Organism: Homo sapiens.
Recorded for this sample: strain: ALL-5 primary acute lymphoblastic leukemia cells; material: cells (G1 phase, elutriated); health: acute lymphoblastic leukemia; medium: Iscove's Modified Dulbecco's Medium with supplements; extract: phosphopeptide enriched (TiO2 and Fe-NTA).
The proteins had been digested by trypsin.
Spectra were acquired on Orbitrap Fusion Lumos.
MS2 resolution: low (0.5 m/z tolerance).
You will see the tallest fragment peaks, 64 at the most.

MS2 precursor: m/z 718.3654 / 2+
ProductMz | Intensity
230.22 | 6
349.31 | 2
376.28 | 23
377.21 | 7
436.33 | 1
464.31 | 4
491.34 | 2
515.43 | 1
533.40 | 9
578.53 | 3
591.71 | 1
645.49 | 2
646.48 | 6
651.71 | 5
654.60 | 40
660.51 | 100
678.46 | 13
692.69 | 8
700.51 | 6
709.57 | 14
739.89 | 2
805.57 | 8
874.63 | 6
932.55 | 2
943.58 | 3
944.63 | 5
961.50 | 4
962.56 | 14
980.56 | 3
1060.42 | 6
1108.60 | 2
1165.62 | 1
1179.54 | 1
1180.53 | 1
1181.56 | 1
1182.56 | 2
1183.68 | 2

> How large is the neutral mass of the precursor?
The value is 1434.716 Da, the product of (m/z − 1.00728) and 2.

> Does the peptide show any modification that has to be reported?
Yes. The peptide carries the following: a TMT 6/10/11-plex tag on the N-terminus, phosphorylation on S3 and a TMT 6/10/11-plex tag on K8.

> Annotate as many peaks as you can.
y1 at 376.28, y2 at 491.34, y3 at 578.53, y5 at 805.57, b2 at 464.31, b7 at 1060.42, y6-98 at 874.63, y7-98 at 961.50, b3-98 at 533.40, b4-98 at 646.48, b7-98 at 962.56, a1 at 349.31, a2 at 436.33, precursor-18^2 at 709.57

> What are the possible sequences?
(tmt)-FSS(ph)INSDK(tmt) - probable